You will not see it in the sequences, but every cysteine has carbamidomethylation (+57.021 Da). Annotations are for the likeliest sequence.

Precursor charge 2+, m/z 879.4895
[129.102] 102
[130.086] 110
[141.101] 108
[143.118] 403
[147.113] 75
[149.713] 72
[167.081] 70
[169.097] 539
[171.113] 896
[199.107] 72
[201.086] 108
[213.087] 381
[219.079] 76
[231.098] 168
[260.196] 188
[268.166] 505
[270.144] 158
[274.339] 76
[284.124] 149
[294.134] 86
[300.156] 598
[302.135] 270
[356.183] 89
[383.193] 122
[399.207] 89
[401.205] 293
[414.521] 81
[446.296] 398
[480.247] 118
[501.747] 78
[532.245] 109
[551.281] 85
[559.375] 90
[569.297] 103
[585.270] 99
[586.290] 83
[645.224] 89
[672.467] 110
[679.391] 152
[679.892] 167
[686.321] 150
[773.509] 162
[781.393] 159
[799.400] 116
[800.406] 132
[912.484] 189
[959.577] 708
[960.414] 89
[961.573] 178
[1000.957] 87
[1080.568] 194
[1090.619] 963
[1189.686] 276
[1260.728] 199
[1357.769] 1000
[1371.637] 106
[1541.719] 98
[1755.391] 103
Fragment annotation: 129.102 [y1-18], 130.086 [y1-17], 141.101 [int PA-28], 143.118 [a2], 147.113 [y1], 169.097 [int PA], 171.113 [b2], 199.107 [int TP], 201.086 [int AE], 213.087 [int ET-18], 231.098 [int ET], 260.196 [y2], 268.166 [int PAV], 270.144 [int TPA], 284.124 [int AET-18], 300.156 [b3], 302.135 [int AET], 383.193 [b4-18], 399.207 [int PAVM], 401.205 [b4], 446.296 [y4], 480.247 [b5-18], 551.281 [b6-18], 559.375 [y5], 569.297 [b6], 585.270 [int PAVMGE], 672.467 [y6], 679.391 [y13(2+)], 679.892 [y13(2+) M+1], 773.509 [y7], 781.393 [b8-18], 799.400 [b8], 959.577 [y9], 1090.619 [y10], 1189.686 [y11], 1260.728 [y12], 1357.769 [y13]
Interpretation: VAETPAVMGETLISVLK (prob. 0.99)
Modifications: none | Formula: C78H136N18O25S | Precursor error: -0.0 ppm | Intensity explained: 82% | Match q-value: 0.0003

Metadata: enzyme=trypsin. These are HCD spectra acquired on Q Exactive HF.